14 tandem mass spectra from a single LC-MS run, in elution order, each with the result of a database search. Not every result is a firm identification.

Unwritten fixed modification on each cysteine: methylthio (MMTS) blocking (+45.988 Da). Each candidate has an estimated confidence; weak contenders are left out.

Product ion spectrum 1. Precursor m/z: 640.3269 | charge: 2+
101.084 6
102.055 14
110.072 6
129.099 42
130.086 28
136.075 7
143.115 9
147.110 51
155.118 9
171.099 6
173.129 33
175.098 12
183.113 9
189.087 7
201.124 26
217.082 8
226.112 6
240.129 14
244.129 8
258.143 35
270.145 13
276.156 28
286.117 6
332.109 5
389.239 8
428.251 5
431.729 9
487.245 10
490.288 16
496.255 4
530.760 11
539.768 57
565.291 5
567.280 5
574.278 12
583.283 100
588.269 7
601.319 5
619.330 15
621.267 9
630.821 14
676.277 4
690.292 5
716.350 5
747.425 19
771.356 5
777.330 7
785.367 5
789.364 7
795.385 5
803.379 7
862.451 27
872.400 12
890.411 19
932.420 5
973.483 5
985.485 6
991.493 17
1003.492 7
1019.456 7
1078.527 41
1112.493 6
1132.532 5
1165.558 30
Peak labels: y2 (276.156), y3 (389.239), y4 (490.288), y5 (619.330), y6 (747.425), y7 (862.451), y7++ (431.729), y8 (991.493), y8++ (496.255), y9 (1078.527), y9++ (539.768), y10 (1165.558), y10++ (583.283), b2 (201.124), b7 (789.364), b8 (890.411), b9 (1003.492), b10 (1132.532), y1-NH3 (130.086), y2-H2O (258.143), y5-H2O (601.319), y8-H2O (973.483), y8-H2O++ (487.245), y9-H2O++ (530.760), y10-H2O++ (574.278), b2-H2O (183.113), b3-H2O (270.145), b7-H2O (771.356), b8-H2O (872.400), b9-H2O (985.485), a2 (173.129), prec-H2O++ (630.821), int(SE-CO) (189.087), int(SE) (217.082), int(DK) (244.129), int(SED) (332.109), immonium E (102.055)
Sequences that fit:
1. LSSEDKETIEK via the M+1 peak 0.99
Share of listed intensity explained: 72%
Taxon: Gallus gallus

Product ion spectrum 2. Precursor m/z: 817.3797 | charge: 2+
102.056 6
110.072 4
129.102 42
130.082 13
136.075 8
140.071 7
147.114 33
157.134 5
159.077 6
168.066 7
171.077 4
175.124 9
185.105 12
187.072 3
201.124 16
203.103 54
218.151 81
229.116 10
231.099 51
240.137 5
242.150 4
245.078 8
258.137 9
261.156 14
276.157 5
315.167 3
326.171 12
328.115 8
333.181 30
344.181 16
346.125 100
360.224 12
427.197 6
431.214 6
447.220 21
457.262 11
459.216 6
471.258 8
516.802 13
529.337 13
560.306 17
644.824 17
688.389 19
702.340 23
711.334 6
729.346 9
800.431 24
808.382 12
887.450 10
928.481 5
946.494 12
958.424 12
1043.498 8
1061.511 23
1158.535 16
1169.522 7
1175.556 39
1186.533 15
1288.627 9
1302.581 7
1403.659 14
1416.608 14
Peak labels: y1 (147.114), y2 (218.151), y3 (333.181), y4 (447.220), y5 (560.306), y6 (688.389), y8 (946.494), y9 (1061.511), y10 (1175.556), y11 (1288.627), y11++ (644.824), y12 (1403.659), y12++ (702.340), b2 (231.099), b3 (346.125), b4 (459.216), b12 (1416.608), y1-H2O (129.102), y2-NH3 (201.124), y3-H2O (315.167), y8-H2O (928.481), y9-H2O (1043.498), y10-NH3 (1158.535), b3-H2O (328.115), b10-H2O (1169.522), a2 (203.103), a4 (431.214), prec-H2O++ (808.382), int(N[Deamidated]A-CO) (159.077), int(N[Deamidated]A) (187.072), int(ED) (245.078), int(KLNN[Deamidated]) (471.258), immonium E (102.056)
Sequences that fit:
1. TEDLNDEEKLNN[Deamidated]AK 0.95
Share of listed intensity explained: 72%
Taxon: Gallus gallus

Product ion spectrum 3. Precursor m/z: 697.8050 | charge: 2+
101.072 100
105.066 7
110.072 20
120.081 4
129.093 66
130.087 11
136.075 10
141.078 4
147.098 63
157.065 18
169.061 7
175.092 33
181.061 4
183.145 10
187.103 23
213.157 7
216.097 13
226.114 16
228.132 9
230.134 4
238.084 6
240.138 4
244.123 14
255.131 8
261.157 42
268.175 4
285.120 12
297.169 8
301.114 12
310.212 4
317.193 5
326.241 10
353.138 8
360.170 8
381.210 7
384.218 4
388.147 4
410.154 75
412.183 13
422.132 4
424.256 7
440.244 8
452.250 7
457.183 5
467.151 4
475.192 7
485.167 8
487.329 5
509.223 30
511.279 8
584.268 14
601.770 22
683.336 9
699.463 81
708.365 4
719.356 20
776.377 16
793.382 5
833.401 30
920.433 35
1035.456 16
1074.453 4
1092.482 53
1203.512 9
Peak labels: y2 (261.157), y3 (410.154), y4 (509.223), y6 (719.356), y7 (776.377), y8 (833.401), y9 (920.433), y10 (1035.456), y11 (1092.482), y1-NH3 (130.087), y12-NH3 (1203.512), y12-H2O++ (601.770), b3-H2O (285.120), int(QGD) (301.114), int(PLV) (310.212), int(SQGD) (388.147), immonium Q (101.072)
Sequences that fit:
1. SSQGDSGGPLVCNK 0.99
Share of listed intensity explained: 45%
Taxon: Gallus gallus
Specificity: one end was not made by the enzyme

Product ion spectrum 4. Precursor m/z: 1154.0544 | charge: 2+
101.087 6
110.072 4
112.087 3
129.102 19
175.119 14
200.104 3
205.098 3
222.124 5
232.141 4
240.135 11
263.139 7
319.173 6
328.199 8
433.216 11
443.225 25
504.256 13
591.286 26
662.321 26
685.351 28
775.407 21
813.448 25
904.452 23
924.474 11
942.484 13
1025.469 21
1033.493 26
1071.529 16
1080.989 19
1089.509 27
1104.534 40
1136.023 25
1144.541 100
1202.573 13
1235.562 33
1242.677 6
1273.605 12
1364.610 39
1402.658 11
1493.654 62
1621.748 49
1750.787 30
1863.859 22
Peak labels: y1 (175.119), y2 (232.141), y3 (319.173), y4 (433.216), y5 (504.256), y6 (591.286), y7 (662.321), y8 (775.407), y9 (904.452), y10 (1033.493), y11 (1104.534), y12 (1235.562), y13 (1364.610), y14 (1493.654), y15 (1621.748), y16 (1750.787), y17 (1863.859), y19++ (1025.469), y20++ (1089.509), b3 (328.199), b4 (443.225), b6 (685.351), b7 (813.448), b8 (942.484), b9 (1071.529), b10 (1202.573), b11 (1273.605), b12 (1402.658), y20-NH3++ (1080.989), b2-NH3 (240.135), b8-H2O (924.474), prec-H2O++ (1144.541), int(QA) (200.104), immonium R-NH3 (112.087)
Sequences that fit:
1. KQADLEKEEMAEELASANSGR via the M+1 peak 0.99
Share of listed intensity explained: 91%
Taxon: Gallus gallus

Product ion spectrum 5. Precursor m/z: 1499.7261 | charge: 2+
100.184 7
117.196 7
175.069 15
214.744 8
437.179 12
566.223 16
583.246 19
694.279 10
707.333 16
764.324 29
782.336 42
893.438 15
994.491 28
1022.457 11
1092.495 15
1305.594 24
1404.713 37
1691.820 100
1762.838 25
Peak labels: y6 (707.333), y8 (893.438), y9 (994.491), y17 (1691.820), y18 (1762.838), b7 (583.246), b9 (782.336), b13 (1092.495), b16 (1305.594), b6-NH3 (437.179), b7-NH3 (566.223), b8-NH3 (694.279), b9-H2O (764.324)
Sequences that fit:
1. AGPGGNEQAPAAAAAAPQASGGSITSVQTEAMK via the M+2 peak 0.90
Share of listed intensity explained: 81%
Taxon: Gallus gallus

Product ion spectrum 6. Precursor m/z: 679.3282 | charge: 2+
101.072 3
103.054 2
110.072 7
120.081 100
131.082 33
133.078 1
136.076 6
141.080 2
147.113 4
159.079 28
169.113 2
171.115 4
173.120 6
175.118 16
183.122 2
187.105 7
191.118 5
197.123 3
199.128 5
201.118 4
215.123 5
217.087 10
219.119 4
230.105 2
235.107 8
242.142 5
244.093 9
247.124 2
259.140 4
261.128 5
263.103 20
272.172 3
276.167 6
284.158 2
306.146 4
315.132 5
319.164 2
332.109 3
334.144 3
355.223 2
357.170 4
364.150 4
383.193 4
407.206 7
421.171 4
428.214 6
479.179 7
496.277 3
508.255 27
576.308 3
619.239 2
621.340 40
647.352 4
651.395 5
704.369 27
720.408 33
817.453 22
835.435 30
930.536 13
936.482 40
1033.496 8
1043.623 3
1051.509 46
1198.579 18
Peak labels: y1 (175.118), y2 (276.167), y3 (407.206), y4 (508.255), y5 (621.340), y6 (720.408), y7 (835.435), y8 (936.482), y9 (1051.509), y10 (1198.579), b2 (159.079), b3 (306.146), b4 (421.171), y2-NH3 (259.140), y9-H2O (1033.496), b6-H2O (619.239), a2 (131.082), int(FD-CO) (235.107), int(FD) (263.103), int(DTD) (332.109), int(TMT) (334.144), int(FDT) (364.150), int(FDTD) (479.179), immonium F (120.081)
Sequences that fit:
1. SAFDTDVITMTR via the M+1 peak 0.99
Share of listed intensity explained: 70%
Taxon: Gallus gallus

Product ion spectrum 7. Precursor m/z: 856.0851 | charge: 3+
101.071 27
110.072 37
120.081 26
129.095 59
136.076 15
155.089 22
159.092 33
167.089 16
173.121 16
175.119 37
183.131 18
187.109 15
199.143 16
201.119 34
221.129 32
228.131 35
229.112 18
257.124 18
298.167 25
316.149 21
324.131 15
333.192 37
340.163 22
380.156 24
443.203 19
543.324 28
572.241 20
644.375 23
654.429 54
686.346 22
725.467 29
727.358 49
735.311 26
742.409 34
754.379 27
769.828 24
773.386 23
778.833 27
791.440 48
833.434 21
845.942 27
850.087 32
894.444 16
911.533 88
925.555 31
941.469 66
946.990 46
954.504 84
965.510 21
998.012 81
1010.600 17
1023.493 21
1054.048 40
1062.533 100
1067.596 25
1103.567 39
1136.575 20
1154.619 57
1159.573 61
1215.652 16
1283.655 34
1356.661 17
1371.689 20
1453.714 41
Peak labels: y1 (175.119), y6 (654.429), y7 (725.467), y9 (911.533), y10 (1010.600), y16++ (833.434), y18++ (941.469), y19++ (998.012), y20++ (1062.533), y21+++ (754.379), y22++ (1159.573), y22+++ (773.386), b4 (443.203), b5 (572.241), b14++ (778.833), b14-H2O++ (769.828), a2 (221.129), prec-H2O+++ (850.087), int(GHE) (324.131), immonium H (110.072), immonium F (120.081)
Sequences that fit:
1. TFGHELSEFGLDNSVGEAPVVAIR with a sodium ion in place of a proton (+21.982 Da) (unlocalised) 0.40
2. something else 0.60

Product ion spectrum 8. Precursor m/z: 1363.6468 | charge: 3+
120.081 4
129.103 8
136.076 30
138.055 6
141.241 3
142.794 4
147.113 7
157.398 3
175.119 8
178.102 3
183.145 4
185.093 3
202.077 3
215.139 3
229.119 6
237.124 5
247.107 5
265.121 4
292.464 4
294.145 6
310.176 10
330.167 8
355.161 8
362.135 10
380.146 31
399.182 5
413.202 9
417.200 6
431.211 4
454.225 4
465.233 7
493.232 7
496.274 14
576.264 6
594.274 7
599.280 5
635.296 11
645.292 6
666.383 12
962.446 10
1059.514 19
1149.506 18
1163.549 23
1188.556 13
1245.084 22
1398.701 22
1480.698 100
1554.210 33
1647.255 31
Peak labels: y1 (147.113), y2 (310.176), y4 (496.274), y6 (666.383), y10 (1188.556), y12 (1398.701), y20++ (1163.549), y21++ (1245.084), y26++ (1480.698), y27++ (1554.210), y29++ (1647.255), b2 (265.121), b3 (380.146), b4 (493.232), b5 (594.274), y1-H2O (129.103), b2-H2O (247.107), b3-H2O (362.135), b5-H2O (576.264), b9-H2O (962.446), a2 (237.124), a4 (465.233), int(PS) (185.093), int(LT) (215.139), int(DL) (229.119), int(TDL) (330.167), int(TDLT) (431.211), int(NPLE) (454.225), int(PSSTVY) (635.296), immonium F (120.081), immonium Y (136.076)
Sequences that fit:
1. YTDLTSLDAFPSSTVYPTKDEENNPLETEYGLSVYK via the M+2 peak 0.90
Share of listed intensity explained: 79%
Taxon: Gallus gallus

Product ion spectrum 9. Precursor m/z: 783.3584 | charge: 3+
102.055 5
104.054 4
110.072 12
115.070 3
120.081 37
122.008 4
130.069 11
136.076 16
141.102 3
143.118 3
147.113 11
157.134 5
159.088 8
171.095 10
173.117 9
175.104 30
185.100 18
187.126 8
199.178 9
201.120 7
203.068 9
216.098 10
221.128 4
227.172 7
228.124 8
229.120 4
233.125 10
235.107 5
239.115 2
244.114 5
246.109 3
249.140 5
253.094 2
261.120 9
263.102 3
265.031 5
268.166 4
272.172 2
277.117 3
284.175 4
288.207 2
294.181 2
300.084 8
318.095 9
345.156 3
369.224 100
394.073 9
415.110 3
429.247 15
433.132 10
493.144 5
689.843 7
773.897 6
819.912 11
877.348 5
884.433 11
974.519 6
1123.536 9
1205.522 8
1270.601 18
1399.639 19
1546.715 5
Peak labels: y2 (272.172), y3 (369.224), y12++ (689.843), y14++ (819.912), y15++ (884.433), b2 (203.068), b3 (318.095), b3-H2O (300.084), b4-H2O (415.110), immonium E (102.055), immonium F (120.081)
Sequences that fit:
1. DSDDFEFLCNALRPPPDPPR via the M+1 peak 0.90
Share of listed intensity explained: 34%

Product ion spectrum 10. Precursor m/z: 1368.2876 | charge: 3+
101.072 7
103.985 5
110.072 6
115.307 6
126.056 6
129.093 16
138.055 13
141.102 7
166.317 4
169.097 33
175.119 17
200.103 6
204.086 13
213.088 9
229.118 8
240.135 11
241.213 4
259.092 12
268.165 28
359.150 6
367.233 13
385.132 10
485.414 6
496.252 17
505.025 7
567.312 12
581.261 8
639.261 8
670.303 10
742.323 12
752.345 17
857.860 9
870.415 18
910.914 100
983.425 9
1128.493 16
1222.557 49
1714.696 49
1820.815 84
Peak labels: y1 (175.119), y5 (639.261), y6 (752.345), y10 (1222.557), y16 (1820.815), y16++ (910.914), b6 (670.303), b8 (870.415), b10 (1128.493), b15 (1714.696), b15++ (857.860), b2-H2O (240.135), b3-H2O++ (169.097), int(AQ) (200.103), int(PD) (213.088), int(VE) (229.118), int(EE) (259.092), int(PAV) (268.165), int(PAVV) (367.233), int(PN[Deamidated]GD) (385.132), int(PAVVEA) (567.312), immonium Q (101.072)
Sequences that fit:
1. KEPDAETVEEEEEAQPAVVEAPN[Deamidated]GDLTPEMILSMMDR via the M+2 peak 0.90
Share of listed intensity explained: 78%
Taxon: Gallus gallus

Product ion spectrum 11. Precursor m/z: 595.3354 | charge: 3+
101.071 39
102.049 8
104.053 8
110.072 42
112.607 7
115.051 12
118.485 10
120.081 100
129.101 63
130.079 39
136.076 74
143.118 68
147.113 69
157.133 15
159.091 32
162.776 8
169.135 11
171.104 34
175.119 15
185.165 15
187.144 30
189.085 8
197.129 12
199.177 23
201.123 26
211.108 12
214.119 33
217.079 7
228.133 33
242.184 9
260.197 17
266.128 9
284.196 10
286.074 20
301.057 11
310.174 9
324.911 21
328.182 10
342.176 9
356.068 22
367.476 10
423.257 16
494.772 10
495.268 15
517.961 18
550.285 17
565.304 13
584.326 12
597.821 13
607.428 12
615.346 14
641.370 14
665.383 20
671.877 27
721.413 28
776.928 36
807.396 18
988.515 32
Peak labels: y1 (147.113), y2 (260.197), y3 (423.257), y5 (665.383), y7 (988.515), y7++ (494.772), y9++ (615.346), y10++ (671.877), y11++ (721.413), b2 (115.051), b3 (214.119), b4 (342.176), y1-H2O (129.101), y8-NH3++ (550.285), y12-NH3++ (776.928), immonium Q (101.071), immonium H (110.072), immonium Y (136.076), immonium W (159.091)
Sequences that fit:
1. GGVQVLLQHWIEYIK via the M+1 peak 0.99
Share of listed intensity explained: 44%
Taxon: Gallus gallus

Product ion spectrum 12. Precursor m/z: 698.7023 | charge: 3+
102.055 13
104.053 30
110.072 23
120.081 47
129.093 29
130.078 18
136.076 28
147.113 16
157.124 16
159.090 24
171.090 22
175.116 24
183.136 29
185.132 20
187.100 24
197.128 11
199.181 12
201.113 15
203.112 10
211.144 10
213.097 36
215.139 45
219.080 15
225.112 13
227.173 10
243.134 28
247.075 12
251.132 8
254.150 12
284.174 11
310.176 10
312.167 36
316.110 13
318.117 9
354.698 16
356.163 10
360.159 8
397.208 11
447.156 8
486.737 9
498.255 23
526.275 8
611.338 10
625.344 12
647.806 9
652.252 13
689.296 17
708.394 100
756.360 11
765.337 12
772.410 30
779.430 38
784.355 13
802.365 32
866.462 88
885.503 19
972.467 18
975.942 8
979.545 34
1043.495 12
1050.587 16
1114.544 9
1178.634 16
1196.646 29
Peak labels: y1 (147.113), y2 (310.176), y3 (397.208), y4 (498.255), y5 (611.338), y6 (708.394), y6++ (354.698), y7 (779.430), y8 (866.462), y9 (979.545), y10 (1050.587), y12 (1178.634), b2 (243.134), b7 (802.365), b9 (972.467), b10 (1043.495), b11 (1114.544), b3-H2O (356.163), b7-H2O (784.355), a1 (102.055), a2 (215.139), int(PL) (211.144), int(MGEE) (447.156), immonium M (104.053), immonium Y (136.076)
Sequences that fit:
1. ELMGEEILGAALSAPLTSYK via the M+1 peak 0.99
Share of listed intensity explained: 48%
Taxon: Gallus gallus

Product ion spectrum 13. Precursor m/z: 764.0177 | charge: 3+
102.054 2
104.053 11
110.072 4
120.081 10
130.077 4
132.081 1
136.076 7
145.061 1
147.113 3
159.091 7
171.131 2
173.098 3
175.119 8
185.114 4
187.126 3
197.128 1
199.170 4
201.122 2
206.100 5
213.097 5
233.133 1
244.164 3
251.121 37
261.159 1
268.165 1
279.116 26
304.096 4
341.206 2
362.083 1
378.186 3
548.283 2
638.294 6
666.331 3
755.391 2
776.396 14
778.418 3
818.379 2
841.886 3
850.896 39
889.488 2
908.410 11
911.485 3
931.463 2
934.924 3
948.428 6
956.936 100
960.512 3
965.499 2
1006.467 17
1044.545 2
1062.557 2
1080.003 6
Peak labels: y1 (175.119), y6 (778.418), y9 (1062.557), y13++ (776.396), y14++ (850.896), y15++ (908.410), y16++ (956.936), y16+++ (638.294), y17++ (1006.467), y18++ (1080.003), b2 (279.116), b3 (378.186), y9-H2O (1044.545), y14-H2O++ (841.886), y16-NH3++ (948.428), a2 (251.121), int(VP) (197.128), int(LS) (201.122), int(FL) (261.159), int(PDC) (362.083), immonium M (104.053), immonium F (120.081)
Sequences that fit:
1. MFVPDCPELQGNLSQFLQR plus a sodium ion in place of a proton (+21.982 Da), site not determined 0.90
Taxon: Gallus gallus

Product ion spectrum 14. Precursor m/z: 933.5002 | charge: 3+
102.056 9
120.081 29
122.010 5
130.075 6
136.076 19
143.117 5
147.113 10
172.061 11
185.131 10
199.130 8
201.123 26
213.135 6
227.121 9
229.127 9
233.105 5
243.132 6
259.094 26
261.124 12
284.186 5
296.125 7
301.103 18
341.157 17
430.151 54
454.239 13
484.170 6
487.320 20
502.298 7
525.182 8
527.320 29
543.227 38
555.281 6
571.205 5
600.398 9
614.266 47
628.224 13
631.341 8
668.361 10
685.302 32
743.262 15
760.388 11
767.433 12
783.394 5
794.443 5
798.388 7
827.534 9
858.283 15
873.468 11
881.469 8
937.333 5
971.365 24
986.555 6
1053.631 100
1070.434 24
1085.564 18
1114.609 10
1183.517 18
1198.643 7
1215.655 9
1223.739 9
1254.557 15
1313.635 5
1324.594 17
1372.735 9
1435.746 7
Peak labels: y1 (147.113), y5 (487.320), y8 (827.534), y10 (1053.631), y10++ (527.320), y12 (1223.739), y13 (1372.735), b8 (783.394), a2 (201.123), int(PN[Deamidated]GATI) (555.281), immonium E (102.056), immonium F (120.081)
Sequences that fit:
1. DIPN[Deamidated]GATILVGGFGLCGIPENLIGGLLK 0.90
Share of listed intensity explained: 28%

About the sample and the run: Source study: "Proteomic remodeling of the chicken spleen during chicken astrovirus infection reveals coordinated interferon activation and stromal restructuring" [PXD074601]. The sample under study is from Gallus gallus. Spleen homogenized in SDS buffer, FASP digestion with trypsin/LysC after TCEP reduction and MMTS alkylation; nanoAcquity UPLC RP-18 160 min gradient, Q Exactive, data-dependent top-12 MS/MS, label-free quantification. Sample conditions: strain: specific-pathogen-free White Leghorn; material: spleen; time: 4 days post-infection. enzyme=trypsin. The data come from Q Exactive.